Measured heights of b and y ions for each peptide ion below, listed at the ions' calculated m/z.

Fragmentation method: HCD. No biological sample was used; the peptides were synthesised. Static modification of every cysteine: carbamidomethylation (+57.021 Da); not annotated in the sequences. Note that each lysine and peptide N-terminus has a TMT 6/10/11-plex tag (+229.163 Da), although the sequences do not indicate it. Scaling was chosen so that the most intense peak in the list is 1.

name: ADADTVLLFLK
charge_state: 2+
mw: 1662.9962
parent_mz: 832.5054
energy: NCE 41
peak_list:
  301.207: 0.22  # b1
  376.276: 0.72  # y1
  416.234: 0.75  # b2
  487.271: 0.13  # b3
  489.360: 0.45  # y2
  602.298: 1.00  # b4
  636.428: 0.48  # y3
  703.346: 0.70  # b5
  749.512: 0.29  # y4
  802.414: 0.80  # b6
  862.596: 0.22  # y5
  915.498: 0.87  # b7
  961.665: 0.07  # y6
  1028.583: 0.43  # b8
  1062.712: 0.10  # y7
  1175.651: 0.15  # b9
  1177.739: 0.03  # y8
  1248.776: 0.05  # y9
  1288.735: 0.04  # b10
  1363.803: 0.03  # y10

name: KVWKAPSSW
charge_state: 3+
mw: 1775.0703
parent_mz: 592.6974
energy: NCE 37
peak_list:
  205.097: 0.47  # y1
  292.129: 0.46  # y2
  294.218: 0.44  # b1++
  343.752: 0.30  # b2++
  436.792: 0.34  # b3++
  476.214: 0.60  # y4
  547.251: 0.20  # y5
  587.428: 0.39  # b1
  615.420: 1.00  # b4++
  650.939: 0.64  # b5++
  686.497: 0.23  # b2
  742.981: 0.37  # b7++
  786.497: 0.21  # b8++
  872.576: 0.13  # b3
  904.509: 0.47  # y6
  1090.588: 0.44  # y7
  1189.657: 0.31  # y8

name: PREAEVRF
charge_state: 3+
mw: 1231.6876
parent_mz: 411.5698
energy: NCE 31
peak_list:
  166.086: 0.18  # y1
  242.166: 0.16  # b2++
  306.687: 0.11  # b3++
  322.187: 0.08  # y2
  342.206: 0.11  # b4++
  406.727: 1.00  # b5++
  421.256: 0.62  # y3
  456.261: 0.29  # b6++
  550.298: 0.39  # y4
  621.336: 0.37  # y5
  750.378: 0.19  # y6
  812.446: 0.10  # b5

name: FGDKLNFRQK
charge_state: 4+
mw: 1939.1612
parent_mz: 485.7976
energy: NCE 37
peak_list:
  252.671: 0.01  # y2++
  330.721: 0.04  # y3++
  376.276: 0.61  # y1
  377.239: 0.09  # b1
  404.256: 0.07  # y4++
  434.260: 0.10  # b2
  453.776: 1.00  # b4++
  461.277: 0.07  # y5++
  464.634: 0.71  # y7+++
  479.619: 0.27  # b8+++
  502.977: 0.03  # y8+++
  504.334: 0.67  # y2
  510.318: 0.51  # b5++
  517.819: 0.13  # y6++
  521.984: 0.21  # y9+++
  549.287: 0.60  # b3
  567.340: 0.79  # b6++
  640.874: 0.19  # b7++
  782.472: 0.03  # y9++

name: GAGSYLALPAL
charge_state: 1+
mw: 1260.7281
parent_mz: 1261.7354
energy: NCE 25
peak_list:
  300.192: 0.01  # y3
  358.229: 0.01  # b2
  502.282: 0.02  # b4
  665.346: 0.07  # b5
  778.430: 0.15  # b6
  849.467: 0.42  # b7
  962.551: 1.00  # b8
  1059.604: 0.01  # b9
  1130.641: 0.05  # b10

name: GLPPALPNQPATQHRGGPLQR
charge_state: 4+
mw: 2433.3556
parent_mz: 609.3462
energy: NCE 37
peak_list:
  175.119: 0.11  # y1
  287.192: 0.05  # b1
  400.276: 0.59  # b2
  439.909: 0.03  # y12+++
  460.762: 0.03  # y8++
  497.328: 0.07  # b3
  513.314: 0.02  # y4
  524.792: 0.02  # y9++
  552.961: 0.06  # y15+++
  575.315: 0.06  # y10++
  610.834: 0.09  # y11++
  627.357: 0.06  # y6
  659.360: 1.00  # y12++
  665.418: 0.68  # b5
  723.390: 0.19  # y13++
  778.502: 0.33  # b6
  780.411: 0.25  # y14++
  828.938: 0.68  # y15++

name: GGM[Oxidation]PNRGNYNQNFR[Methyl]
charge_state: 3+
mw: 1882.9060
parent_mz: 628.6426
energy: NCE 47
peak_list:
  189.135: 1.00  # y1
  287.192: 0.29  # b1
  336.203: 0.22  # y2
  344.213: 0.69  # b2
  450.246: 0.19  # y3
  491.249: 0.25  # b3
  515.258: 0.08  # b8++
  578.305: 0.22  # y4
  591.792: 0.10  # y9++
  692.347: 0.42  # y5
  697.340: 0.25  # y11++
  717.841: 0.08  # b11++
  855.411: 0.29  # y6
  969.454: 0.19  # y7
  1026.475: 0.67  # y8

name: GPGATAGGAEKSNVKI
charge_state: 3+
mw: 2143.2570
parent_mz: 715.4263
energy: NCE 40
peak_list:
  287.192: 1.00  # b1
  384.244: 0.05  # b2
  441.266: 0.21  # b3
  489.360: 0.60  # y2
  512.303: 0.38  # b4
  573.884: 0.37  # y6++
  588.428: 0.21  # y3
  613.351: 0.27  # b5
  638.405: 0.10  # y7++
  673.924: 0.05  # y8++
  678.388: 0.40  # b11++
  684.388: 0.21  # b6
  702.471: 0.22  # y4
  721.904: 0.10  # b12++
  730.945: 0.22  # y10++
  741.409: 0.11  # b7
  766.464: 0.15  # y11++
  778.925: 0.32  # b13++
  789.503: 0.29  # y5
  798.431: 0.13  # b8
  816.988: 0.15  # y12++
  828.459: 0.17  # b14++
  852.506: 0.09  # y13++
  869.468: 0.12  # b9
  881.017: 0.07  # y14++
  929.544: 0.46  # y15++
  998.510: 0.17  # b10
  1146.761: 0.04  # y6
  1403.862: 0.02  # y9
  1460.884: 0.03  # y10
  1531.921: 0.02  # y11

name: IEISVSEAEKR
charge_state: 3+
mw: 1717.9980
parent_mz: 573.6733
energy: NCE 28
peak_list:
  266.692: 1.00  # y2++
  366.732: 1.00  # y4++
  624.361: 0.50  # y9++
  688.883: 0.25  # y10++
  772.950: 0.50  # b10++

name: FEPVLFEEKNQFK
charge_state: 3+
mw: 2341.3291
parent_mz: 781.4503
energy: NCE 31
peak_list:
  376.276: 0.24  # y1
  377.239: 0.21  # b1
  506.281: 0.65  # b2
  523.344: 0.14  # y2
  561.855: 0.31  # y5++
  603.334: 0.02  # b3
  626.377: 0.19  # y6++
  651.403: 0.06  # y3
  690.898: 0.06  # y7++
  702.402: 0.10  # b4
  764.432: 0.11  # y8++
  765.446: 0.15  # y4
  789.453: 0.11  # b9++
  815.486: 0.12  # b5
  820.974: 0.12  # y9++
  846.474: 0.12  # b10++
  870.508: 0.04  # y10++
  910.503: 0.19  # b11++
  919.035: 1.00  # y11++
  962.555: 0.08  # b6
  983.556: 0.31  # y12++
  984.038: 0.39  # b12++
  1091.597: 0.11  # b7
  1220.640: 0.10  # b8
  1380.789: 0.05  # y7
  1527.857: 0.04  # y8

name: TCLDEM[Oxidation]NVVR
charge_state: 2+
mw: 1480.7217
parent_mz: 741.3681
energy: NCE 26
peak_list:
  175.119: 0.41  # y1
  274.187: 0.04  # y2
  331.218: 0.18  # b1
  373.256: 0.04  # y3
  487.299: 0.05  # y4
  491.249: 0.08  # b2
  604.333: 0.09  # b3
  634.334: 0.13  # y5
  719.360: 1.00  # b4
  763.377: 0.58  # y6
  848.402: 0.25  # b5
  878.404: 0.06  # y7
  995.438: 0.05  # b6
  1151.518: 0.10  # y9
  1208.549: 0.10  # b8
  1307.617: 0.17  # b9

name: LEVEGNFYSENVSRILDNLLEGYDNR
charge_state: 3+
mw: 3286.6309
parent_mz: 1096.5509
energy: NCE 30
peak_list:
  289.162: 1.00  # y2
  343.254: 0.14  # b1
  472.297: 0.29  # b2
  624.274: 0.29  # y5
  1093.527: 0.71  # y9

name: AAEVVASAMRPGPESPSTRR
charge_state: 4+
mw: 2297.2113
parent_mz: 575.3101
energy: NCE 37
peak_list:
  175.119: 0.43  # y1
  216.638: 0.01  # y3++
  301.207: 0.07  # b1
  308.680: 0.15  # y5++
  331.220: 0.01  # y2
  352.196: 0.55  # y6++
  372.244: 0.12  # b2
  465.244: 0.01  # y8++
  481.249: 0.01  # y13+++
  493.754: 0.01  # y9++
  501.287: 0.83  # b3
  510.260: 0.05  # y14+++
  519.300: 0.03  # y4
  533.939: 0.10  # y15+++
  542.281: 0.19  # y10++
  566.962: 0.07  # y16+++
  599.984: 0.02  # y17+++
  600.355: 1.00  # b4
  608.339: 0.09  # b10++
  616.353: 0.08  # y5
  642.999: 0.01  # y18+++
  666.678: 0.03  # y19+++
  685.377: 0.06  # b12++
  685.852: 0.05  # y12++
  699.424: 0.27  # b5
  703.385: 0.06  # y6
  708.707: 0.07  # b19+++
  721.370: 0.09  # y13++
  733.903: 0.03  # b13++
  764.886: 0.24  # y14++
  798.424: 0.29  # b14++
  800.405: 0.40  # y15++
  832.427: 0.02  # y7
  841.940: 0.13  # b15++
  849.939: 0.15  # y16++
  857.493: 0.03  # b7
  899.473: 0.04  # y17++
  929.480: 0.02  # y8
  963.994: 0.02  # y18++
  999.513: 0.02  # y19++
  1083.554: 0.03  # y10